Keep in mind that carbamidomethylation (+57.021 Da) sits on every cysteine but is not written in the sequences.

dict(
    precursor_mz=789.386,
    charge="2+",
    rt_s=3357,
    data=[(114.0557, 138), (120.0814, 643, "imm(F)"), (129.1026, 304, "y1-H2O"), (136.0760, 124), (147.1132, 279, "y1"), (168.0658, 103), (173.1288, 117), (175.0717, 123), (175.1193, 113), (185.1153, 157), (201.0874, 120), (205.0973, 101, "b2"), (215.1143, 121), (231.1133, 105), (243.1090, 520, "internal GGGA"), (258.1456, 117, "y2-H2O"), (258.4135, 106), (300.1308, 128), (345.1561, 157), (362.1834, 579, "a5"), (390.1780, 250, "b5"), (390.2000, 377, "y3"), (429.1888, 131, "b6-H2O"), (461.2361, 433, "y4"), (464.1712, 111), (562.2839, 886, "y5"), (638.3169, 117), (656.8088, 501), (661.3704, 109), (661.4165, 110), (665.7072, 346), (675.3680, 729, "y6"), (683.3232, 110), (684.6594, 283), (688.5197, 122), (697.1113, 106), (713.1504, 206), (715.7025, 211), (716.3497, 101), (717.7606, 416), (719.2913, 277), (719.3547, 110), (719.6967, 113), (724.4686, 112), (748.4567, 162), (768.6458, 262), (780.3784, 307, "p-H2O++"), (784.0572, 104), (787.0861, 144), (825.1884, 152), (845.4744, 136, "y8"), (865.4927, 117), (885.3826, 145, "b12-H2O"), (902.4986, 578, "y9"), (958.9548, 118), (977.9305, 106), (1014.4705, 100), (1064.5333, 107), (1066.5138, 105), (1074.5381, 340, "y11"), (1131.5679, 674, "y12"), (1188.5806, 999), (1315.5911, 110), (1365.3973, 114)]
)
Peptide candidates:
#1 FGGGAGGGDGGILTANEK (prob. 99%)
Chemical formula: C66H104N20O25
Monoisotopic mass: 1576.7481 Da
Explained intensity: 49%
Source protein: Keratin, type I cytoskeletal 9 (KRT9, P35527)
Taxon: Homo sapiens
Order taken from the database: F1-G2, G3-A5, G8-D9, G11-I12, N16-E17

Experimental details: Derived from Homo sapiens. Recorded for this sample: strain: SH-SY5Y; material: cells; genotype: tetracycline-inducible TrkA expression, induced; treatment: NGF, unstimulated control (SILAC mix); method: Q Exactive, triple SILAC labelling; extract: TrkA interactome pull-down; silac time points: 0, 5, 10 min. The fragmentation method was HCD.